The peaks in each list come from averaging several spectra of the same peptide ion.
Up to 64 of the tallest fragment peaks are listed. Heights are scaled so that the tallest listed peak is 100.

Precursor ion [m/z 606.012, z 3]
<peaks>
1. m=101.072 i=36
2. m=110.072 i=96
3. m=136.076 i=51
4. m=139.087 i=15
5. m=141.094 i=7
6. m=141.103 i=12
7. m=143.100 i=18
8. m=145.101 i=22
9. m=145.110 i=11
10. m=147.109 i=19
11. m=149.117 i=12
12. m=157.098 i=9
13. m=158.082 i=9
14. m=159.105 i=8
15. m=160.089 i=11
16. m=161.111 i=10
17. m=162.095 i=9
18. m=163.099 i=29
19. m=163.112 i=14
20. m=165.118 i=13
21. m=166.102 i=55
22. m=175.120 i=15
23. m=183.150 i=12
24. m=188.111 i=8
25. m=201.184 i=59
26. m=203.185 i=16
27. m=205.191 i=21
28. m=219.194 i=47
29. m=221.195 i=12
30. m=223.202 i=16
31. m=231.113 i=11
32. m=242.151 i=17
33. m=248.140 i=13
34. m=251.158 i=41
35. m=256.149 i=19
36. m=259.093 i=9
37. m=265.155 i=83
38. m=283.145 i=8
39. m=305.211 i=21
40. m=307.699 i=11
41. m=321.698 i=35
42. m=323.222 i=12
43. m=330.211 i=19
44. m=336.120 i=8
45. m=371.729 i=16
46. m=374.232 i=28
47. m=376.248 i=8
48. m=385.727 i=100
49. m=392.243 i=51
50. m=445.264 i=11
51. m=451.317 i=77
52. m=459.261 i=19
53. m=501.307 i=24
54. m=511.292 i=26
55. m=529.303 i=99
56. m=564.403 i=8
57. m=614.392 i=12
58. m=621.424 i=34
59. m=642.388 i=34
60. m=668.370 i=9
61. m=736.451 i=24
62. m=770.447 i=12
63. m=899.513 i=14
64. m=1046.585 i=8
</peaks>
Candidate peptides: {"(itraq8)-SHIQFYDGIK(itraq8)": "99%"}
Monoisotopic mass: 1815.0140 Da | Explained intensity: 57% | Backbone bonds with an ion: 9 of 9 | Source protein: Ribonucleoside-diphosphate reductase 1 subunit alpha (nrdA, P00452) | Position in protein: 45-54 | Protein's organism: Escherichia coli | Order not fixed by the main ion series: none
Peak identities: y1 (451.317), y2 (564.403), y3 (621.424), y4 (736.451), y5 (899.513), y6 (1046.585), b1 (392.243), b2 (529.303), b2 2+ (265.155), b3 (642.388), b3 2+ (321.698), b4 (770.447), b4 2+ (385.727), b5 2+ (459.261), b2-H2O (511.292), b2-H2O 2+ (256.149), a2 (501.307), a3 (614.392), IQ internal (242.151), YDG internal (336.120), imm(Q) (101.072), imm(H) (110.072), imm(Y) (136.076), cleaved tag (305.211)

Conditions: This one is from Escherichia coli. Fragmentation | HCD.